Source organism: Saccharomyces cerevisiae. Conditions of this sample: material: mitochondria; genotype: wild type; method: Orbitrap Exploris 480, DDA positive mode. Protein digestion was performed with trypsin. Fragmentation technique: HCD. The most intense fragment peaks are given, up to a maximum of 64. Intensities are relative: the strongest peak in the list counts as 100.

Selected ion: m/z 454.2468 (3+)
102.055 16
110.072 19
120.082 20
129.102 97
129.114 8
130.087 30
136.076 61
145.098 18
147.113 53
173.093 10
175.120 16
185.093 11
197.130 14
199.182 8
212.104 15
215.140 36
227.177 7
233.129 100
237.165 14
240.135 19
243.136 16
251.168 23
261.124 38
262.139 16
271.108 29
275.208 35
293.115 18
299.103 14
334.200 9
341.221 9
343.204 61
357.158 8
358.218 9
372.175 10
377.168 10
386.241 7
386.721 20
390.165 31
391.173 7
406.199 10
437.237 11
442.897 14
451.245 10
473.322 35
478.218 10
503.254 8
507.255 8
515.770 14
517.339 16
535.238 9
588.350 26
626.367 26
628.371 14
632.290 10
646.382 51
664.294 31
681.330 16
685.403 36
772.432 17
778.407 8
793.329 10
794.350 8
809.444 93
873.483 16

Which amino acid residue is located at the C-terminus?
Lysine, written K.

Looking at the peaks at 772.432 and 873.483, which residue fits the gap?
The spacing comes out at 101.051. That corresponds to threonine (T), residue mass 101.048.

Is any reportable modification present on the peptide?
No, none to report.

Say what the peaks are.
m/z 147.113: y1 +K
m/z 473.322: y4 +GLR
m/z 237.165: y4^2+
m/z 588.350: y5 +D
m/z 685.403: y6 +P
m/z 343.204: y6^2+
m/z 772.432: y7 +S
m/z 386.721: y7^2+
m/z 873.483: y8 +T
m/z 212.104: b2 +NP
m/z 129.102: y1-H2O
m/z 130.087: y1-NH3
m/z 334.200: y6-H2O^2+
m/z 357.158: b3-H2O
m/z 129.114: immonium R
m/z 136.076: immonium Y

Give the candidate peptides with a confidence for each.
NPYLTSPDGLRK
Confidence: 0.99

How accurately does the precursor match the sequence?
Taking 454.2455 as the calculated m/z, the error equals +2.9 ppm.